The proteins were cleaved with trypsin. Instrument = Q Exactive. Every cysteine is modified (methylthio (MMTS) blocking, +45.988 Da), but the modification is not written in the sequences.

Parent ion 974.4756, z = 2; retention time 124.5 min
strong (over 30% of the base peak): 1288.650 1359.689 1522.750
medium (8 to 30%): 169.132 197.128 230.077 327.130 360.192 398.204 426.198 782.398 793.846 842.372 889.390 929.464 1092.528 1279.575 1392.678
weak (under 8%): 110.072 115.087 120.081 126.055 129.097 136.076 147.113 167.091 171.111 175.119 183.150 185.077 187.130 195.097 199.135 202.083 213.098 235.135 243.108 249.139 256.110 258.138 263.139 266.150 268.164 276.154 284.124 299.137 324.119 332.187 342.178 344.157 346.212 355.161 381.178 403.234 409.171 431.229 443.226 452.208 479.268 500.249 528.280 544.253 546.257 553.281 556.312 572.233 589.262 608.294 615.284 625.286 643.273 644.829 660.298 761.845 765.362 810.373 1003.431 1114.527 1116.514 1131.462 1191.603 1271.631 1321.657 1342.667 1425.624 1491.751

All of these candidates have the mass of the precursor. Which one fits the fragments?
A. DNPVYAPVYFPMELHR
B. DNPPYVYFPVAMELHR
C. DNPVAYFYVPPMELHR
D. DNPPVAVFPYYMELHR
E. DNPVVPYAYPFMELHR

Candidate A, DNPVYAPVYFPMELHR. Matched b and y fragment ions: 14 for A, 3 for B, 9 for C, 3 for D and 8 for E.

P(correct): 99%
Fragment annotation:
1288.650 → y10
1359.689 → y11
1522.750 → y12
169.132 → internal PV-CO
230.077 → b2
426.198 → b4
327.130 → b3
782.398 → y6
197.128 → internal PV
398.204 → a4
360.192 → internal PVY
1092.528 → y8
929.464 → y7
431.229 → internal PVYA
175.119 → y1
589.262 → b5
299.137 → a3
136.076 → imm. Y
572.233 → b5-NH3
409.171 → b4-NH3
643.273 → b6-NH3
1271.631 → y10-NH3
660.298 → b6
1191.603 → y9
644.829 → y10^2
120.081 → imm. F
1342.667 → y11-NH3
110.072 → imm. H
202.083 → a2
263.139 → internal VY
268.164 → internal APV
528.280 → internal PVYAP